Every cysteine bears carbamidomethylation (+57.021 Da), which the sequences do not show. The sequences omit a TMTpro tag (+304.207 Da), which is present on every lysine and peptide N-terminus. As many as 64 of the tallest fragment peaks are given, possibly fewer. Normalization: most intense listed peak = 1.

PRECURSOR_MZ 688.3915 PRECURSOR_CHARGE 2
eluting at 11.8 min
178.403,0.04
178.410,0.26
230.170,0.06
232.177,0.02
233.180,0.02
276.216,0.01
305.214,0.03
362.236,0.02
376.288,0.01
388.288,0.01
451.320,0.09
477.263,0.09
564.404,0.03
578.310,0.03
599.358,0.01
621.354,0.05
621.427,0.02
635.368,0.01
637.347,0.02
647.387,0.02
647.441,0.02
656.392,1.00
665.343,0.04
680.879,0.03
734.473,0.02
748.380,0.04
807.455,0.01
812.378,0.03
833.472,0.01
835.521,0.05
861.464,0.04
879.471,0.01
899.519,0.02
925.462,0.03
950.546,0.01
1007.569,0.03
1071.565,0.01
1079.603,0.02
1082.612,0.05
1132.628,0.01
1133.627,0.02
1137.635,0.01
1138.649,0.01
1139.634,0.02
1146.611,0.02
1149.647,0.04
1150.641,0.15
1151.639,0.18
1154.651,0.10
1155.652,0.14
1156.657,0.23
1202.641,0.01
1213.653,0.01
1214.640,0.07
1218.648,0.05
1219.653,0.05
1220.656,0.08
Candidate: GDTSM[Oxidation]LK - very likely
PTMs: oxidation on M5; Formula: C46[13C]14H104N10[15N]4O19S; Calculated mass: 1374.7674 Da; Explained intensity: 46%; Backbone bonds with an ion: 6 of 6; Protein: Fatty acid CoA ligase Acsl3 (ACSL3, O95573); Residues: 370-376; Order not shown by the fragments: none
Marked peaks: 451.320 -> y1 | 564.404 -> y2 | 899.519 -> y5 | 362.236 -> b1 | 477.263 -> b2 | 578.310 -> b3 | 665.343 -> b4 | 812.378 -> b5 | 925.462 -> b6 | 647.441 -> y3-CH4SO | 734.473 -> y4-CH4SO | 835.521 -> y5-CH4SO | 950.546 -> y6-CH4SO | 748.380 -> b5-CH4SO | 861.464 -> b6-CH4SO | 637.347 -> a4 | 656.392 -> precursor-CH4SO++ | 305.214 -> tag ion

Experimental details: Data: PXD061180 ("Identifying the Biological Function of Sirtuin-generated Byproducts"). Organism of origin: Homo sapiens. Sample conditions: strain: HCT116; material: cell lysate; extract: soluble fraction after 48-58 °C heat gradient; multiplexed treatments: water control, O-acetyl-ADP-ribose, ADP-ribose, nicotinamide, NAD, AMP (1 mM each). Digest: trypsin. Fragmentation by HCD; spectra measured on Orbitrap Fusion Lumos.